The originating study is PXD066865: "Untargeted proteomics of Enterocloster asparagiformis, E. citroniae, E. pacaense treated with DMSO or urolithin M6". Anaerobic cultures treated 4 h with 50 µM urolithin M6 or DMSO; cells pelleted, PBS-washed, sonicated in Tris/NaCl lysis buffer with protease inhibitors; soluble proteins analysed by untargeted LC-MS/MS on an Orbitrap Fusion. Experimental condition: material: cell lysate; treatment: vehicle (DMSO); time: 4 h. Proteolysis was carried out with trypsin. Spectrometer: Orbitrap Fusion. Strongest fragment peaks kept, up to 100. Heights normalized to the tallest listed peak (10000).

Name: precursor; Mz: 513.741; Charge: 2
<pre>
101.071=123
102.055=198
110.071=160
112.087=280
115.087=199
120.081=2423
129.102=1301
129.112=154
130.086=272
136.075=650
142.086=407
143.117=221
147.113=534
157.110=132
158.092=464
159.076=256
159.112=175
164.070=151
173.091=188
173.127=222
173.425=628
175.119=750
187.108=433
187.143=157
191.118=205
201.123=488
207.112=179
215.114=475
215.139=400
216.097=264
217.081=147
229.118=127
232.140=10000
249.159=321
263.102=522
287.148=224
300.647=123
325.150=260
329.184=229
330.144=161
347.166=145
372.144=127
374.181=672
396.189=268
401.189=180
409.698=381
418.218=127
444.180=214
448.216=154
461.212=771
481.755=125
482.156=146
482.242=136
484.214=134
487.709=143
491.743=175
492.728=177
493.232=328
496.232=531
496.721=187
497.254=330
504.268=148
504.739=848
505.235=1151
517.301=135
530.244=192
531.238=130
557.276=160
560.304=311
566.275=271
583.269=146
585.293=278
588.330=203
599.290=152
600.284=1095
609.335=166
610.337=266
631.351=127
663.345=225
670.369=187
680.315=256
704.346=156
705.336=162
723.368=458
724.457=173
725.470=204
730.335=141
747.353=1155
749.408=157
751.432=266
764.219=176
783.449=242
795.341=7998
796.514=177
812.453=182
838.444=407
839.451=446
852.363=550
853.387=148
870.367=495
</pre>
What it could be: {"[Formyl]-YAFRNDGR": 0.85}
Molecular formula: C44H63N15O14
Theoretical neutral mass: 1025.4679 Da
Share of listed intensity explained: 61%
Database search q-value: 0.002
Measured neutral mass: 1025.467 Da
Assignments:
232.140: y(2)
795.341: b(6)
120.081: F immonium
747.353: y(6)-NH3
600.284: y(5)-NH3
504.739: precursor-H2O++
461.212: y(4)
175.119: y(1)
374.181: y(6)-NH3++
136.075: Y immonium
852.363: b(7)
263.102: b(2)
215.114: y(2)-NH3
158.092: y(1)-NH3
409.698: y(7)-NH3++
112.087: R-NH3 immonium
566.275: b(4)
680.315: b(5)
444.180: y(4)-NH3
330.144: y(3)-NH3
129.112: R immonium
164.070: a(1)
347.166: y(3)
157.110: y(1)-H2O
418.218: internal FRN
300.647: y(5)-NH3++